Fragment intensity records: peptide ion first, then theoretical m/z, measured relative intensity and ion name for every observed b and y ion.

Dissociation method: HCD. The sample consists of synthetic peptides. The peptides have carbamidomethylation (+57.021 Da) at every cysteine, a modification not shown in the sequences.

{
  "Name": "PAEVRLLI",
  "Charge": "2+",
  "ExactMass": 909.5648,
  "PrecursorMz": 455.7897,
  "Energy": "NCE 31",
  "mz": [132.10, 169.10, 245.19, 277.16, 298.14, 333.70, 390.24, 514.37, 553.31, 613.44, 666.39, 742.48, 779.48, 813.52],
  "rel_int": [0.050, 0.180, 0.020, 0.080, 0.060, 0.080, 0.070, 0.050, 0.040, 0.270, 0.070, 0.560, 0.050, 1.000],
  "ion": ["y1+", "b2+", "y2+", "b5++", "b3+", "b6++", "b7++", "y4+", "b5+", "y5+", "b6+", "y6+", "b7+", "y7+"]
}

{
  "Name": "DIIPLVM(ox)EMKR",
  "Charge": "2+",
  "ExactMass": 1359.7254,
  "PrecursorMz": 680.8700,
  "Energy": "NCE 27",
  "mz": [175.12, 229.12, 342.20, 439.26, 510.27, 563.30, 566.81, 710.33, 809.40, 922.48, 1019.54, 1132.62],
  "rel_int": [0.020, 0.350, 0.070, 0.010, 1.000, 0.010, 0.170, 0.040, 0.040, 0.030, 0.550, 0.020],
  "ion": ["y1+", "b2+", "b3+", "b4+", "y8++", "y4+", "y9++", "y5+", "y6+", "y7+", "y8+", "y9+"]
}

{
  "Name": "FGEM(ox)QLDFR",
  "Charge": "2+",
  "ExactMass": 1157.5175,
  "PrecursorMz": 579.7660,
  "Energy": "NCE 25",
  "mz": [175.12, 205.10, 322.19, 334.14, 413.20, 437.21, 477.72, 481.18, 506.23, 550.30, 609.23, 678.36, 722.32, 825.39, 837.34, 954.43, 1011.46],
  "rel_int": [0.108, 0.215, 1.000, 0.185, 0.169, 0.400, 0.154, 0.138, 0.185, 0.261, 0.062, 0.246, 0.046, 0.185, 0.185, 0.062, 0.169],
  "ion": ["y1+", "b2+", "y2+", "b3+", "y6++", "y3+", "y7++", "b4+", "y8++", "y4+", "b5+", "y5+", "b6+", "y6+", "b7+", "y7+", "y8+"]
}

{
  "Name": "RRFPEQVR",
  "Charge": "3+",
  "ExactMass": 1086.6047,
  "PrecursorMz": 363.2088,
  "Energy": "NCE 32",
  "mz": [157.11, 175.12, 230.64, 274.19, 314.67, 343.69, 402.25, 407.72, 466.26, 531.29, 628.34, 775.41],
  "rel_int": [0.696, 0.804, 0.107, 0.393, 0.250, 0.571, 1.000, 0.750, 0.411, 0.518, 0.750, 0.196],
  "ion": ["b2++", "y1+", "b3++", "y2+", "y5++", "b5++", "y3+", "b6++", "y7++", "y4+", "y5+", "y6+"]
}